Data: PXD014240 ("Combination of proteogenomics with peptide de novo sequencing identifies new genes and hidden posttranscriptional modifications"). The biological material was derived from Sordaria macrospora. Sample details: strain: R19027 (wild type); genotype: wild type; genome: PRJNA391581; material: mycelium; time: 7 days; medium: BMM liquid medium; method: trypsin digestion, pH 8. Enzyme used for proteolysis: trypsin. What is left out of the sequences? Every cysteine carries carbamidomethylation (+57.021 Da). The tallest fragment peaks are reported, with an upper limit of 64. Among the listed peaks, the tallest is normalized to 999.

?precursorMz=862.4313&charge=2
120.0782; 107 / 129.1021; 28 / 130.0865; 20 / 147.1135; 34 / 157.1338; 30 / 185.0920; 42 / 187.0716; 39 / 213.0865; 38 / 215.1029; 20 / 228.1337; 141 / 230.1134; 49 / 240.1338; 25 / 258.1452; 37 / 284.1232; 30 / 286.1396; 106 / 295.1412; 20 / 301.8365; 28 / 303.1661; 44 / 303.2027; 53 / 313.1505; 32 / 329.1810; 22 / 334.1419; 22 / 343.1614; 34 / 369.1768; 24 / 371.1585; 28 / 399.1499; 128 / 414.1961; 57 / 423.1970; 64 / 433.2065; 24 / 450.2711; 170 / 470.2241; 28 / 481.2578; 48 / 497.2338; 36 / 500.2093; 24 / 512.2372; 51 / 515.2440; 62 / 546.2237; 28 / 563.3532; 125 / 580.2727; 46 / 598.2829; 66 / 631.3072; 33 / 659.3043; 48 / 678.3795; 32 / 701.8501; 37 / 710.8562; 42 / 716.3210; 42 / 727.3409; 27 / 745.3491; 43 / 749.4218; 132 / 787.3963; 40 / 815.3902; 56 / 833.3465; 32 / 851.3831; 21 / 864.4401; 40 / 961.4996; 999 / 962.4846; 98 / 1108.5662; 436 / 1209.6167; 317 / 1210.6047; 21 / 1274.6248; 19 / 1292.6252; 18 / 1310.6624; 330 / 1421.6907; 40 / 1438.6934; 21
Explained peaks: [(147.1135, "y1+ +K"), (303.2027, "y3+ +GV"), (450.2711, "y4+ +F"), (563.3532, "y5+ +I"), (678.3795, "y6+ +D"), (749.4218, "y7+ +A"), (864.4401, "y8+ +D"), (961.4996, "y9+ +P"), (481.2578, "y9++"), (1108.5662, "y10+ +F"), (1209.6167, "y11+ +T"), (1310.6624, "y12+ +T"), (1438.6934, "y13+ +Q"), (187.0716, "b2+ +AD"), (286.1396, "b3+ +V"), (414.1961, "b4+ +Q"), (515.2440, "b5+ +T"), (129.1021, "y1-H2O+"), (130.0865, "y1-NH3+"), (1421.6907, "y13-NH3+"), (710.8562, "y13-H2O++"), (497.2338, "b5-H2O+"), (598.2829, "b6-H2O+"), (745.3491, "b7-H2O+"), (258.1452, "a3+"), (185.0920, "internal PD-CO"), (213.0865, "internal PD"), (215.1029, "internal DV"), (228.1337, "internal VQ"), (230.1134, "internal QT"), (284.1232, "internal PDA"), (329.1810, "internal VQT"), (343.1614, "internal DVQ"), (399.1499, "internal PDAD"), (433.2065, "internal DIFG"), (512.2372, "internal PDADI"), (659.3043, "internal PDADIF"), (120.0782, "immonium F")]
Possible identities:
1. ADVQTTFPDADIFGVK - 0.99
Molecular formula: C78H118N18O26; Monoisotopic mass: 1722.8465 Da; Matched intensity: 82%; Bond coverage: 13 of 15; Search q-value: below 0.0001; Order taken from the database: A1-D2, G14-V15